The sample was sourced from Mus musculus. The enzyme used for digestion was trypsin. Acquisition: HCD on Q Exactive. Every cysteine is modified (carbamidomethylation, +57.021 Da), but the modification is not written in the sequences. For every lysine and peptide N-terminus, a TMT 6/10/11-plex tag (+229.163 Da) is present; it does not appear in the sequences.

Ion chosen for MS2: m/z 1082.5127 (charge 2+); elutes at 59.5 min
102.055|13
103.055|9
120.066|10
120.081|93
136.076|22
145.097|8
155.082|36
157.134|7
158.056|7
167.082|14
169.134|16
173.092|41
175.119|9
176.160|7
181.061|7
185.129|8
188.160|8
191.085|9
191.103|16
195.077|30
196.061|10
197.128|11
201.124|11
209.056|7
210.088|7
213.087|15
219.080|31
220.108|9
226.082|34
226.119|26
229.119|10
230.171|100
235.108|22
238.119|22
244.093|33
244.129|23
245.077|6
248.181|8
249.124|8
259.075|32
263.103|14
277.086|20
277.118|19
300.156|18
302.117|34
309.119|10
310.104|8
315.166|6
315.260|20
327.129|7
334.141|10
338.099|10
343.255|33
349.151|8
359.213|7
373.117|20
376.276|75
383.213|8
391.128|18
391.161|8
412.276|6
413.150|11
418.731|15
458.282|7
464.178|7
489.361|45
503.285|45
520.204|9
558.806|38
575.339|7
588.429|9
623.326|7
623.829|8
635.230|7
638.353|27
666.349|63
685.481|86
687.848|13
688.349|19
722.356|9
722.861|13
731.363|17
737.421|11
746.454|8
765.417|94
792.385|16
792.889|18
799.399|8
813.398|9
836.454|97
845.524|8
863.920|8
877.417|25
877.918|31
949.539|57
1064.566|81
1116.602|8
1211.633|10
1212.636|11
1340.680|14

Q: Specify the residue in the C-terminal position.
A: S, serine.

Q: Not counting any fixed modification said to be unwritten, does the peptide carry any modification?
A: Yes, the peptide has oxidation on M12.

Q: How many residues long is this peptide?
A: Length: 17 residues.

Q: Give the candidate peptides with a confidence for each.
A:
1. LCYVALDFEQEM[Oxidation]ATAAS | firm

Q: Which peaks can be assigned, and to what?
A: {"imm. E": 102.055, "imm. F": 120.081, "imm. Y": 136.076, "internal ATA-H2O": 226.119, "intact tag": 230.171, "internal ATA": 244.129, "internal ALD": 300.156, "internal ATAA": 315.166, "a1": 315.260, "b1": 343.255, "b2": 503.285, "internal DFEQ": 520.204, "a3": 638.353, "b3": 666.349, "a4": 737.421, "b4": 765.417, "b5": 836.454, "b6": 949.539, "b7": 1064.566, "b8": 1211.633, "b8 13C": 1212.636, "b9": 1340.680}

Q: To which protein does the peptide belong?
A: Actin, cytoplasmic 2 (Actg1, P63260), residues 216 to 232 (other genes whose proteins hold it: 1).

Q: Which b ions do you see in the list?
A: b1, b2, b3, b4, b5, b6, b7, b8 and b9.

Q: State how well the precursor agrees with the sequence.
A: Compared with the calculated m/z (1082.5106), the error amounts to +1.9 ppm.